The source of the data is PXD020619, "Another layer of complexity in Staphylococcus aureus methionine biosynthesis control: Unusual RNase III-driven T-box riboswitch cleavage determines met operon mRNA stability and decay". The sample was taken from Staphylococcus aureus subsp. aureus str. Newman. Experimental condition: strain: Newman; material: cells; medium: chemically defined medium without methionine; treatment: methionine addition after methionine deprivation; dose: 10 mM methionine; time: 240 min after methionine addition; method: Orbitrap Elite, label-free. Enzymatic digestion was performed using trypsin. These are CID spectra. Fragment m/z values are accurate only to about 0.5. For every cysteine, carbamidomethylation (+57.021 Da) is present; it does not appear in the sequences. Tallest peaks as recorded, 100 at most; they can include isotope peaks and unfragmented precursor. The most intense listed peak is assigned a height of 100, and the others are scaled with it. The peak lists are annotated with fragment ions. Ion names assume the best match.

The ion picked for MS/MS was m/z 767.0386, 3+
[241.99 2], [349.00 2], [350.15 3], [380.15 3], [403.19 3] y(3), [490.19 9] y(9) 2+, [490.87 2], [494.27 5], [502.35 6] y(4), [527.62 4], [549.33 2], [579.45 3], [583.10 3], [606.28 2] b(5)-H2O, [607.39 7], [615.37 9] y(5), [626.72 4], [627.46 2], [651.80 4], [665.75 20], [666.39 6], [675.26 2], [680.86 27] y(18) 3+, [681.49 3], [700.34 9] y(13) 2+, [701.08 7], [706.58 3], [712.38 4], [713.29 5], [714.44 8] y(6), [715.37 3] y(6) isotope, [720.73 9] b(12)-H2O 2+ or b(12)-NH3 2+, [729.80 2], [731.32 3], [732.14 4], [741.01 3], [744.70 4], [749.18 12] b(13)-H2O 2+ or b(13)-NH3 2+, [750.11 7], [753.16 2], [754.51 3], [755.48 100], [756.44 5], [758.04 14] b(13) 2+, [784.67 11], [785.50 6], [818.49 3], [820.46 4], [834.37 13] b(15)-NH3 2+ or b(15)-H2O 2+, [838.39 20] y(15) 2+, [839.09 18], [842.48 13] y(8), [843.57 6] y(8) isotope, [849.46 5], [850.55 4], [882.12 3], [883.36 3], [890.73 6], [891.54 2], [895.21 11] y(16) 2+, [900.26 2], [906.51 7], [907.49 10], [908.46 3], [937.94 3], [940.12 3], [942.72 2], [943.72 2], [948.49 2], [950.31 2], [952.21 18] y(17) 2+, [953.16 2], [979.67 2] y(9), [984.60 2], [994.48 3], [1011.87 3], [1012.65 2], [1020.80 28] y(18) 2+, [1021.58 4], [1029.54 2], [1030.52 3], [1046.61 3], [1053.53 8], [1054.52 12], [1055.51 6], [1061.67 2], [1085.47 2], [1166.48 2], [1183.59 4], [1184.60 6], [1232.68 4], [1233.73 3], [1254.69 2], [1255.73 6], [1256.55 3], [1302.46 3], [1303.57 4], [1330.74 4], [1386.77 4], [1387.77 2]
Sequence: QMHNIFEFGTDHGAVLVNNR [0.99]
Chemical formula: C100H151N31O30S | Theoretical neutral mass: 2298.0964 Da | Precursor error: -1.0 ppm | Protein match: Tyrosine--tRNA ligase (tyrS, A6QHR2) | Location: 106-125 | Taxon: Staphylococcus aureus | Residues the ladder does not order: Q1-M2, F6-E7, F8-D11, N18-R20